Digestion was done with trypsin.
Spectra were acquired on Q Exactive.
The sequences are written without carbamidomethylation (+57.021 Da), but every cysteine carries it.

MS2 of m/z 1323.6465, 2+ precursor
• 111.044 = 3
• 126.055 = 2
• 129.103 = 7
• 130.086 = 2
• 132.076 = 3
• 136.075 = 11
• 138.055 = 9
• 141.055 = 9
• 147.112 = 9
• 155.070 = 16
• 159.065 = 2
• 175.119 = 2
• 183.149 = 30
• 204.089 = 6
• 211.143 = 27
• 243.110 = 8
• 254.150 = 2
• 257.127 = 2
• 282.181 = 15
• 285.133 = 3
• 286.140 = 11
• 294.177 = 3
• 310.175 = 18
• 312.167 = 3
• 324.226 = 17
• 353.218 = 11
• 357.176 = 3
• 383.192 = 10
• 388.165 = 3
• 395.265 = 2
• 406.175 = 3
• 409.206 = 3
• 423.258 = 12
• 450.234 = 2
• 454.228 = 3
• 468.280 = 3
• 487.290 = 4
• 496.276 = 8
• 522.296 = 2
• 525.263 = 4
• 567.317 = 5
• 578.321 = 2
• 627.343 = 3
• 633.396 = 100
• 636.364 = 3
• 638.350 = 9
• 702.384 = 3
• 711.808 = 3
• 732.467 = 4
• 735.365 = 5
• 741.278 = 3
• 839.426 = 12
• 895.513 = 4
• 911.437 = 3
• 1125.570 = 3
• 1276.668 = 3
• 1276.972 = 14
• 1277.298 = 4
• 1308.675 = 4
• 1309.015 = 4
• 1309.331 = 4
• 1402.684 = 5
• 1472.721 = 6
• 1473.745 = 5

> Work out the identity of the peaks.
147.11 = y(1) +K, 310.18 = y(2) +Y, 423.26 = y(3) +L, 633.40 = y(5) +PL, 732.47 = y(6) +V, 895.51 = y(7) +Y, 1125.57 = y(9) +DD, 1472.72 = y(12) +AEF, 286.14 = b(3) +LGD, 383.19 = b(4) +P, 496.28 = b(5) +I, 567.32 = b(6) +A, 638.35 = b(7) +A, 129.10 = y(1)-H2O, 130.09 = y(1)-NH3, 735.37 = b(8)-NH3, 468.28 = a(5), 183.15 = int. PI-CO, 211.14 = int. PI, 282.18 = int. PIA, 324.23 = int. PLL, 353.22 = int. PIAA, 388.17 = int. AANM, 487.29 = int. PLLY, 136.08 = immonium Y

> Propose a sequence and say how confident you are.
LGDPIAANMYQAEFDDYVPLLYK
Match confidence: confident, 99%
Also possible: none

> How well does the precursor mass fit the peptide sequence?
The m/z calculates to 1323.6434, so the error is +2.3 ppm.

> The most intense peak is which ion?
The identity of the m/z 633.396 peak is y(5): the last 5 residues (PLLYK), charge 1+.

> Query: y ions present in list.
y1, y2, y3, y5, y6, y7, y9 and y12.

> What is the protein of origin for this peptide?
Protein D2 isoform X1 (408516, A0A7M7IWK8), residues 187 to 209.